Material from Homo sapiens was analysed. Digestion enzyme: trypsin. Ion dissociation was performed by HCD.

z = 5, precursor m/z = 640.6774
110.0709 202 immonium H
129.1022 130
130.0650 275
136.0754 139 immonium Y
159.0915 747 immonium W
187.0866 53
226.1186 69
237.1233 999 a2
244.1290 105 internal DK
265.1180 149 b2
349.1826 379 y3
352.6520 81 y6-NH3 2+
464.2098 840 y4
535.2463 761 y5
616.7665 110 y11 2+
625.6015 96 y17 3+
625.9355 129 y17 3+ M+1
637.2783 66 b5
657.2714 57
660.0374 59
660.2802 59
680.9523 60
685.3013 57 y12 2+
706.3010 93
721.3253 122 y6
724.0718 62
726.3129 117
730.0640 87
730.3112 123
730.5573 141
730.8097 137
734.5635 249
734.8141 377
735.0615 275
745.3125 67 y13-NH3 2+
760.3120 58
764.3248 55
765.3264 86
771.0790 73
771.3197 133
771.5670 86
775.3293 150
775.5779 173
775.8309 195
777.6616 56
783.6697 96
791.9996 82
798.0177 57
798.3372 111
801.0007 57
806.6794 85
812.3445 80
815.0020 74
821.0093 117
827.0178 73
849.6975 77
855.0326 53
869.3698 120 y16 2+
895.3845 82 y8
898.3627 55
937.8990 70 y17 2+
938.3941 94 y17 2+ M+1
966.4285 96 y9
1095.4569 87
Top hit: TYDKEQSGDGSRHSGSHHHEASSWADSSR isolated at M+1
Match confidence: 65%
Other candidates: TYDKEQ[Deamidated]SGDGSRHSGSHHHEASSWADSSR (25%)
Measured neutral mass: 3198.351 Da (M+1 peak)